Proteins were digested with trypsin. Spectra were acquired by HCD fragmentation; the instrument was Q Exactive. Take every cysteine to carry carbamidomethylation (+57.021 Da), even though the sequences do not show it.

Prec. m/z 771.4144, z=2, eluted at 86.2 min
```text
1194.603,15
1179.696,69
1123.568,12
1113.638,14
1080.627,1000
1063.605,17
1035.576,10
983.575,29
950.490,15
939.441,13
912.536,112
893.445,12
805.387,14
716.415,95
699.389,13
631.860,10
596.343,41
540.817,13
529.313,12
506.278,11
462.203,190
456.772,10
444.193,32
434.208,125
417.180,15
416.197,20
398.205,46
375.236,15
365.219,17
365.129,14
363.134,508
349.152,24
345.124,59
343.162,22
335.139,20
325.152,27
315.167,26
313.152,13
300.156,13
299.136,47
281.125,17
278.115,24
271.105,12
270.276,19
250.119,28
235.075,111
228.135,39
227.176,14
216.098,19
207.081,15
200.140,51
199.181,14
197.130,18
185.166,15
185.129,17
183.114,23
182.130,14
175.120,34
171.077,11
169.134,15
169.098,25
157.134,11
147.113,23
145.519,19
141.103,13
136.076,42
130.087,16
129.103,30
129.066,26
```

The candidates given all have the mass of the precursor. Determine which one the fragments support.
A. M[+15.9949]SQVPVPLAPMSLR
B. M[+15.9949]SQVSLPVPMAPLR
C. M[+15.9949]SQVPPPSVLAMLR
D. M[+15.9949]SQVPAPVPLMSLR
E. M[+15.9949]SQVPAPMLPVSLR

M[+15.9949]SQVPAPVPLMSLR (D). Matching the b and y ions to the spectrum gives 10 for A, 7 for B, 9 for C, 13 for D and 11 for E.

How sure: 99%
Identified fragments:
int. PA-28 141.10
int. PA 169.10
int. VP-28 169.13
b2-64 171.08
y1 175.12
int. VP 197.13
int. QV-28 200.14
a2 207.08
int. SQ 216.10
int. QV 228.14
b2 235.08
b3-64 299.14
int. SQV 315.17
a3 335.14
b3-18 345.12
b3 363.13
int. VPAP 365.22
y3 375.24
b4-64 398.21
a4 434.21
b4-18 444.19
y8(2+) 456.77
b4 462.20
y4 506.28
y10(2+) 540.82
y6-17 699.39
y6 716.42
y8 912.54
y9 983.58
y10-17 1063.61
y10 1080.63
y11 1179.70